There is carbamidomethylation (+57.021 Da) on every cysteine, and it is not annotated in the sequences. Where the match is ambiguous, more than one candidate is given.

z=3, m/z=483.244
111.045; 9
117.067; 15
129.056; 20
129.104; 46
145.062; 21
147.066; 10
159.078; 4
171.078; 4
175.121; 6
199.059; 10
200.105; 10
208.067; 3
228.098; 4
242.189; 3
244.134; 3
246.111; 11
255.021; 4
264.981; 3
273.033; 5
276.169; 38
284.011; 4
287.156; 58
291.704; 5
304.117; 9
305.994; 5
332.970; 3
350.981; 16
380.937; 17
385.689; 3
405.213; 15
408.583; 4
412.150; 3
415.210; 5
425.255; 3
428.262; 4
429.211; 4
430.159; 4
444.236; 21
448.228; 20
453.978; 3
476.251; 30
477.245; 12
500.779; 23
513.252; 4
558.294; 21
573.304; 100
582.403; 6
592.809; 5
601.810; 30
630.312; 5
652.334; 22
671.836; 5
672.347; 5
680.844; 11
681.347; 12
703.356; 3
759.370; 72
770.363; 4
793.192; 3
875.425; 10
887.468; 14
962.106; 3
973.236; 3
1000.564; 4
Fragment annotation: 175.12 is y1 +R; 276.17 is y2 +T; 405.21 is y3 +E; 476.25 is y4 +A; 573.30 is y5 +P; 287.16 is y5^2; 759.37 is y7 +GE; 887.47 is y8 +K; 444.24 is y8^2; 500.78 is y9^2 +L; 558.29 is y10^2 +D; 601.81 is y11^2 +S; 652.33 is y12^2 +T; 680.84 is y13^2 +G; 145.06 is b2 +SG; 246.11 is b3 +T; 875.43 is b9; 592.81 is y11-18^2; 671.84 is y13-18^2; 228.10 is b3-18; 430.16 is b5-18; 429.21 is b9-18^2; 513.25 is b11-18^2; 117.07 is a2; 477.25 is precursor-18^3; 159.08 is GT internal; 242.19 is LK internal; 304.12 is TSD internal; 681.35 is y13^2+i
Best candidate: SGTSDLKGEPAETR (almost certain)
PTMs: none
Molecular formula: C58H98N18O25
Backbone bonds with an ion: 12 of 13
Protein's organism: Homo sapiens
Measured neutral mass: 1446.710 Da
Residues the ladder does not order: G8-E9

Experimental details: Sample species: Homo sapiens. Note that fragmentation was by HCD.